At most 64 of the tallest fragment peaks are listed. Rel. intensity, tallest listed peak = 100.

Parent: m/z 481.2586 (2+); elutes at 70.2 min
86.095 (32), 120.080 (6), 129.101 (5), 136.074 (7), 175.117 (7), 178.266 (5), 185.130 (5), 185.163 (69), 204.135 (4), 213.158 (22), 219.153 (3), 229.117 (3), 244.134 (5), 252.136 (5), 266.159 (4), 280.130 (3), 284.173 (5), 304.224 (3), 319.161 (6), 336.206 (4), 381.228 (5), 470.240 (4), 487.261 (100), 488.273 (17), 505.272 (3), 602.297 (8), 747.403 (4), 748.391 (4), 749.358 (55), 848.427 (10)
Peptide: IVFDPNTR - firm, 99%
Modified residues: none; Calculated mass: 960.5029 Da; Mass error: -0.2 ppm; Order not fixed by the main ion series: P5-T7
Peak assignments: Imm-L/I 86.095; Imm-F 120.080; y1 175.117; a2 185.163; b2 213.158; y4^2 244.134; y4-NH3 470.240; y4 487.261; y5 602.297; y6 749.358; y7 848.427

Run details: Recorded for this sample: organism: Saccharomyces cerevisiae. Cleavage enzyme: trypsin. Method used for fragmentation: HCD.